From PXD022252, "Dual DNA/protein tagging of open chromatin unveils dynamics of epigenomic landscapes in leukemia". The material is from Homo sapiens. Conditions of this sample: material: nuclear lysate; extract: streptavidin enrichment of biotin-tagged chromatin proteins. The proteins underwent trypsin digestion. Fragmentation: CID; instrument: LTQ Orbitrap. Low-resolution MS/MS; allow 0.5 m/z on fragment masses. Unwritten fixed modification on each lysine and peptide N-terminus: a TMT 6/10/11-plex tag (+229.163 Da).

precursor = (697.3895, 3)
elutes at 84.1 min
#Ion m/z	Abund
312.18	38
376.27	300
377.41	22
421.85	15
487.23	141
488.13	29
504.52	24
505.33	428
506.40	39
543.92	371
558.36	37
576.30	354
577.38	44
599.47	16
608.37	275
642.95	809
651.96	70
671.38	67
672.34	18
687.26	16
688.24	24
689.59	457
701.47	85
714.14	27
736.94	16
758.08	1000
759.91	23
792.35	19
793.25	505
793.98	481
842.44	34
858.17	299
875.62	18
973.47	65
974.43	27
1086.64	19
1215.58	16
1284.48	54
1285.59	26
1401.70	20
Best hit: NELQQMLESVIAEK (prob. 99%)
Chemical formula: C85[13C]8H158N20[15N]2O29S
Monoisotopic mass: 2089.1495 Da
Mass error: -1.3 ppm
Share of listed intensity explained: 79%
Cleavages seen: 9 of 13
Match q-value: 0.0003
Source protein: Centromere-associated protein E (CENPE, Q02224)
Residues: 1053-1066
Residues the ladder does not order: N1-Q5
Annotated peaks: y1+ (376.27) | y1+ 13C (377.41) | y2-H2O+ or b6++ (487.23) | y2+ (505.33) | y2+ 13C (506.40) | b7++ (543.92) | y3+ (576.30) | y3+ 13C (577.38) | b8++ (608.37) | b9-H2O++ (642.95) | b9++ (651.96) | y4-H2O+ (671.38) | y4-H2O+ 13C (672.34) | b10++ (701.47) | b11++ (758.08) | b12++ (793.25) | b5+ (842.44) | b13++ (858.17) | y6+ (875.62) | b6+ (973.47) | b6+ 13C (974.43) | b7+ (1086.64) | b8+ (1215.58) | b10+ (1401.70)